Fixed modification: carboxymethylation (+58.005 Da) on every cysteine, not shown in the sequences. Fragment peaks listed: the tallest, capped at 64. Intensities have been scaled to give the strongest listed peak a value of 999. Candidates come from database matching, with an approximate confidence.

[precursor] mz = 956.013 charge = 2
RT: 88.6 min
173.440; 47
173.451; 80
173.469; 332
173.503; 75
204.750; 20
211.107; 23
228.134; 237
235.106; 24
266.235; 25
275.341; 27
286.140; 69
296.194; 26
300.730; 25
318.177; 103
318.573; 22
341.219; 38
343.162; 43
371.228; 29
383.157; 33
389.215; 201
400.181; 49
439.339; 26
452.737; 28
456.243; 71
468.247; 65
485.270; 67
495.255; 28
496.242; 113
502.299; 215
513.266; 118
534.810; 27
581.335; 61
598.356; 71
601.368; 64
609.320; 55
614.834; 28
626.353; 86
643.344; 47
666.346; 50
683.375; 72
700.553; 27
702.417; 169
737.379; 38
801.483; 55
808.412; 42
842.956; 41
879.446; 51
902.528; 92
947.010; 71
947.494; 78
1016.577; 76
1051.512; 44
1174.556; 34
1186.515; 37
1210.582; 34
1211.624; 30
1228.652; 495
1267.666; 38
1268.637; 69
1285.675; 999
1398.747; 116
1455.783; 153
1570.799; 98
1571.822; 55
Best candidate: INLDGLGPDNTVTVIAGNK
How sure: 99%
PTMs: none
Chemical formula: C82H139N23O29
Theoretical neutral mass: 1910.0109 Da
Explained intensity: 76%
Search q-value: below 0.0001
Neutral mass: 1910.011 Da
Residues the ladder does not order: I1-N2, P8-D9, G17-K19
Peak assignments: y3 at 318.177 | y4 at 389.215 | y5 at 502.299 | y6 at 601.368 | y7 at 702.417 | y8 at 801.483 | y9 at 902.528 | y10 at 1016.577 | y12 at 1228.652 | y12²⁺ at 614.834 | y13 at 1285.675 | y13²⁺ at 643.344 | y14 at 1398.747 | y15 at 1455.783 | y16 at 1570.799 | b2 at 228.134 | b3 at 341.219 | b4 at 456.243 | b5 at 513.266 | b6 at 626.353 | b7 at 683.375 | y5-NH3 at 485.270 | y12-NH3 at 1211.624 | y13-H2O at 1267.666 | y13-NH3 at 1268.637 | b2-NH3 at 211.107 | b5-H2O at 495.255 | b5-NH3 at 496.242 | b6-NH3 at 609.320 | b7-NH3 at 666.346 | a6 at 598.356 | parent-H2O²⁺ at 947.010 | parent-NH3²⁺ at 947.494 | int. LDG at 286.140 | int. NLD at 343.162 | int. NLDG at 400.181

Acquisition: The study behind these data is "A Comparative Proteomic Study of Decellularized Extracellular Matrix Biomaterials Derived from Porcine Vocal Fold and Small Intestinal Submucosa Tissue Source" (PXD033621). Sample species: Sus scrofa. For digestion, trypsin was used. MS used: Orbitrap Fusion.